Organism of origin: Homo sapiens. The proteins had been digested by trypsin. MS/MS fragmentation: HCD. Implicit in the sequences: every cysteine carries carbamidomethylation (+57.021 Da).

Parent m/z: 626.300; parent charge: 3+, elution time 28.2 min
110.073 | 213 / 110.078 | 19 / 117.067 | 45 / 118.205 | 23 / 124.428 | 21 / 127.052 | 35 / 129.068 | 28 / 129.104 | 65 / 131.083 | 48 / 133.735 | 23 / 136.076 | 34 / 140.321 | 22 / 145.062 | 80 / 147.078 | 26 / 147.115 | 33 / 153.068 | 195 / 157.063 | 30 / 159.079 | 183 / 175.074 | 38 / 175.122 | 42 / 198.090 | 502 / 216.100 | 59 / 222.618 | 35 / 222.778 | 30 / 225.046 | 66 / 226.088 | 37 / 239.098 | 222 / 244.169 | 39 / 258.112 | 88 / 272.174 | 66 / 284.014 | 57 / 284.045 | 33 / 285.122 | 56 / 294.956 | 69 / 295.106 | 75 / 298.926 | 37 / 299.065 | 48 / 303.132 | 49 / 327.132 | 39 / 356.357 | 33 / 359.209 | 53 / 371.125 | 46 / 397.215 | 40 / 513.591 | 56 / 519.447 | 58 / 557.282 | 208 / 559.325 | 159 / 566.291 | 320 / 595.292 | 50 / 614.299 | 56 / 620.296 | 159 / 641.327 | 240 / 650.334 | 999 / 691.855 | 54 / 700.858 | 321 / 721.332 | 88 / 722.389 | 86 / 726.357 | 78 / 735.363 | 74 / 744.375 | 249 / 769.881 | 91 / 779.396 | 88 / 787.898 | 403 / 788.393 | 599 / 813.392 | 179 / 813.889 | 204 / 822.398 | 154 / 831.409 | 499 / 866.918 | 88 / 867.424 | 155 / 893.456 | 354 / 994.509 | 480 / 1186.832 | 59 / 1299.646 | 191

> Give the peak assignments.
110.07 Imm-H
117.07 a2
127.05 b2-H2O
131.08 internal-SA-CO
136.08 Imm-Y
145.06 b2
147.08 internal-SS-CO
157.06 internal-SS-H2O
159.08 internal-SA
175.07 internal-SS
175.12 y1
198.09 b3-H2O
216.10 b3
272.17 y2
285.12 b4-H2O
303.13 b4
359.21 y3
557.28 y10-H2O²⁺
559.33 y5
566.29 y10²⁺
620.30 parent-H2O³⁺
641.33 y12-H2O²⁺
650.33 y12²⁺
691.86 y13-H2O²⁺
700.86 y13²⁺
722.39 y6
735.36 y14-H2O²⁺
744.38 y14²⁺
787.90 y15²⁺
788.39 y15²⁺ M+1
822.40 y16-H2O²⁺
831.41 y16²⁺
866.92 y17²⁺
867.42 y17²⁺ M+1
893.46 y8
994.51 y9
1299.65 y12

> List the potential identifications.
1) GSASSSTPAHTGNYSLSPR (99%)

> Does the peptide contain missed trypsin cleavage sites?
None.

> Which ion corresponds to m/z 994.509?
The ion observed at m/z 994.509 is y9. It represents the last 9 residues (TGNYSLSPR), charge 1+.

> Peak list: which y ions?
y1, y2, y3, y5, y6, y8, y9, y10, y12, y13, y14, y15, y16 and y17.